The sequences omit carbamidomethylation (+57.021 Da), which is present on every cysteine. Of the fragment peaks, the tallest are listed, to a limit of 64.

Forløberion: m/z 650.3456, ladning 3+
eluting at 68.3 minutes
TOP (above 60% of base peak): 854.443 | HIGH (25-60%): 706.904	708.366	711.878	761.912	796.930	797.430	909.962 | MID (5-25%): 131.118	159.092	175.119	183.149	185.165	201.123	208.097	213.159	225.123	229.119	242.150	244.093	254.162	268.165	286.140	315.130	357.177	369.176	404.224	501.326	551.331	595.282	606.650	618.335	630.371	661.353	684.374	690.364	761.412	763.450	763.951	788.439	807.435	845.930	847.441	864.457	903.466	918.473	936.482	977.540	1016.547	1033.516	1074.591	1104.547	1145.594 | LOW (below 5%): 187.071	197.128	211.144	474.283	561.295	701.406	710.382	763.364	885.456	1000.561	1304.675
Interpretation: IQDAVTSLAWYAELGRR, 99%
Theoretical neutral mass: 1948.0167 Da
Mass error: -0.9 ppm
Explained intensity: 57%
Bond coverage: 11 of 16
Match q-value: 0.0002
Protein match: Biotin-dependent long chain acyl-coenzyme A carboxylase beta4 subunit (accD4, O53578)
Location: 138-154
Organism: Mycobacterium tuberculosis
Precursor neutral mass: 1948.015 Da
Order taken from the database: S7-L8, A9-Y11, L14-R16
Labelled peaks:
W immonium: 159.09
y(1): 175.12
internal DA: 187.07
internal VT: 201.12
b(2)-NH3: 225.12
b(2): 242.15
internal QD: 244.09
internal DAV: 286.14
internal QDA: 315.13
b(3): 357.18
y(4): 501.33
y(9)²⁺: 561.30
y(5): 630.37
y(11)²⁺: 661.35
y(6)-NH3: 684.37
y(6): 701.41
y(12)²⁺: 711.88
y(13)²⁺: 761.41
y(13)²⁺ 13C: 761.91
y(14)²⁺: 796.93
y(14)²⁺ 13C: 797.43
y(15)-NH3²⁺: 845.93
y(7)-NH3: 847.44
y(15)²⁺: 854.44
y(16)-NH3²⁺: 909.96
y(16)²⁺: 918.47
y(8)-NH3: 1033.52
y(11)-NH3: 1304.68

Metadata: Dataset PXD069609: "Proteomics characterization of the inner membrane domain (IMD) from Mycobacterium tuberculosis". In terms of species, the sample is from Mycobacterium tuberculosis TBR27. Cleavage enzyme: trypsin. Instrument of acquisition: Q Exactive.